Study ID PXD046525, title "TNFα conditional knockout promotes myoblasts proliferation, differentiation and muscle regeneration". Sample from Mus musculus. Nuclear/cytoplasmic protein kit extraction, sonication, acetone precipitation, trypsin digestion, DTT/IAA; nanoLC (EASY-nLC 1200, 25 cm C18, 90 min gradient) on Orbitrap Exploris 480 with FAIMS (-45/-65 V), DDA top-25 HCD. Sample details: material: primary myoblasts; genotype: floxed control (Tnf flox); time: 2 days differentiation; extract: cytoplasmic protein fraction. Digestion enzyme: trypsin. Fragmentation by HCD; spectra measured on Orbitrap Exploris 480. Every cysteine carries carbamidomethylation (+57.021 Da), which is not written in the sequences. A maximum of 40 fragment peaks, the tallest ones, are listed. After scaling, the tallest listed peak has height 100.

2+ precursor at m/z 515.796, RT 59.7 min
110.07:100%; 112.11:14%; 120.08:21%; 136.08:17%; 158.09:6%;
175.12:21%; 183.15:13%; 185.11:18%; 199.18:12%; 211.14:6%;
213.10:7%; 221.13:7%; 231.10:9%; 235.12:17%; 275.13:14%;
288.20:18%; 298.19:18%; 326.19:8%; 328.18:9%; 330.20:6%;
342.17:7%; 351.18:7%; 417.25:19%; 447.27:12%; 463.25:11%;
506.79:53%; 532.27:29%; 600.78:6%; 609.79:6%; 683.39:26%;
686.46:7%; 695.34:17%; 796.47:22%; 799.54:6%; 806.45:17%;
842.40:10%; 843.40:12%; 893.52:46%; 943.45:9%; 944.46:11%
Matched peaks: y1 +R = 175.12 | y2 +L = 288.20 | y5 +FTF = 683.39 | y6 +L = 796.47 | y7 +P = 893.52 | y7^2+ = 447.27 | b2 +HP = 235.12 | y1-NH3 = 158.09 | b3-H2O = 330.20 | precursor-H2O^2+ = 506.79 | int(PL-CO) = 183.15 | int(PL) = 211.14 | imm. H = 110.07 | imm. F = 120.08
Candidates:
- HPLFTFLR [almost certain]
Formula: C51H75N13O10
Monoisotopic mass: 1029.5760 Da
Cleavages seen: 5 of 7
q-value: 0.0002
Stretches of unproven order: F4-F6